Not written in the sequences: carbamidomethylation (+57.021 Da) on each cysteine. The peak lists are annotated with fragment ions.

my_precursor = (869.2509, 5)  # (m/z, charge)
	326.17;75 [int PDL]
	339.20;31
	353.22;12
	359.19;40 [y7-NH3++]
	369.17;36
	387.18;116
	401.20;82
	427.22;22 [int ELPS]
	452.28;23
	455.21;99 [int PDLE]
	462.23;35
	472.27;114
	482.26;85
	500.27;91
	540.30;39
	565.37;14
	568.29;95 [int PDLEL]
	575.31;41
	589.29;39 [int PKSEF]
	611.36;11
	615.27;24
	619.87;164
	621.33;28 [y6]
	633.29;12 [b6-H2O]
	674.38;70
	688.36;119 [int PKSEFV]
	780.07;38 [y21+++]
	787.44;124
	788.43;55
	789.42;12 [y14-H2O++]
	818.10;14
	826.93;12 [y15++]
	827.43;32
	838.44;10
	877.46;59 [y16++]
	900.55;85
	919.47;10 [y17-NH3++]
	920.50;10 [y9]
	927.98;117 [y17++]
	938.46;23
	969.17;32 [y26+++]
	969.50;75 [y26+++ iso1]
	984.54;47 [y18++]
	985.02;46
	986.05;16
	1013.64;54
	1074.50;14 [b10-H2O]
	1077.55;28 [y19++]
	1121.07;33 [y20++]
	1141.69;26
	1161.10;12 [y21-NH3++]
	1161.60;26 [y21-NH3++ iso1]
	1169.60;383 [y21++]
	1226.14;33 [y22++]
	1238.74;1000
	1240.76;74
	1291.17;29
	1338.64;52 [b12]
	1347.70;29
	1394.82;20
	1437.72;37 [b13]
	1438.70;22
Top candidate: EGTYSLPKSEFVVPDLELPSWLTTGNYRIESVLSSSGKR - strong, 90%
Modifications: none; Mass error: +0.3 ppm; Intensity explained: 37%; Cleavages seen: 12 of 38; Taxon: Homo sapiens; Measured neutral mass: 4341.218 Da

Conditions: The sample was prepared from Homo sapiens. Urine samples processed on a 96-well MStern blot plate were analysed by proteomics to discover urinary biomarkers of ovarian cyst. Experimental condition: material: urine; method: MStern blot, Q Exactive, 75 min gradient, DDA. Digestion: trypsin. Fragmentation used: HCD.